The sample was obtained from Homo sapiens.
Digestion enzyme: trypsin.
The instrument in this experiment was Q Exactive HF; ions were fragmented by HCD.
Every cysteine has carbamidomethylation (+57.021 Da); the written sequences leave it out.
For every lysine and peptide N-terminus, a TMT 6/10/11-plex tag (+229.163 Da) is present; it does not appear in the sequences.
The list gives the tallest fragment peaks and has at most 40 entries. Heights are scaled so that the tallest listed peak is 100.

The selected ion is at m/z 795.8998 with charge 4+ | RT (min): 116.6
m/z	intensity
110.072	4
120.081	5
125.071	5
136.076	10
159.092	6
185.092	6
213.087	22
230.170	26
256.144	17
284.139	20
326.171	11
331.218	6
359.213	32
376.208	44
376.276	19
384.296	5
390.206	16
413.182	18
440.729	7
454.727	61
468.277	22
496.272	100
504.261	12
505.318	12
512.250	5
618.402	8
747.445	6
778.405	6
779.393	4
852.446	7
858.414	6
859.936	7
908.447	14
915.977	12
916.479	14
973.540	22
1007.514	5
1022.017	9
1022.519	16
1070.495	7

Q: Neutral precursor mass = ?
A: Taking the proton mass 1.00728 off the m/z and then multiplying by 4 gives 3179.570 Da.

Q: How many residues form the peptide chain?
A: The peptide has 21 residues.

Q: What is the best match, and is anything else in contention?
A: EHPWEVMPDLYFYRDPEEIEK [0.99]

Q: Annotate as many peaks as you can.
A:
  496.272 b(2)
  454.727 b(5)^2
  359.213 b(1)
  230.170 intact tag
  213.087 int PD
  468.277 a(2)
  973.540 y(6)
  284.139 int PW
  376.276 y(1)
  413.182 int PWE
  256.144 int PW-CO
  1022.519 y(14)^2 M+1
  390.206 b(4)^2
  916.479 y(12)^2 M+1
  908.447 b(5)
  505.318 y(2)
  504.261 b(6)^2
  915.977 y(12)^2
  326.171 int PDL
  136.076 imm(Y)
  1022.017 y(14)^2
  618.402 y(3)
  331.218 a(1)
  159.092 imm(W)
  747.445 y(4)
  185.092 int PD-CO
  120.081 imm(F)
  512.250 int PWEV
  1007.514 b(6)
  110.072 imm(H)

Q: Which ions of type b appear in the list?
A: b1, b2, b4, b5 and b6.

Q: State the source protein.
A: Small ribosomal subunit protein uS2B (RPSA2, A0A8I5KQE6), residues 192 to 212; it is shared, with other genes numbering 1.

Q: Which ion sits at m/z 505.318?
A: m/z 505.318 is identified as y(2), representing the last 2 residues (EK), charge 1+.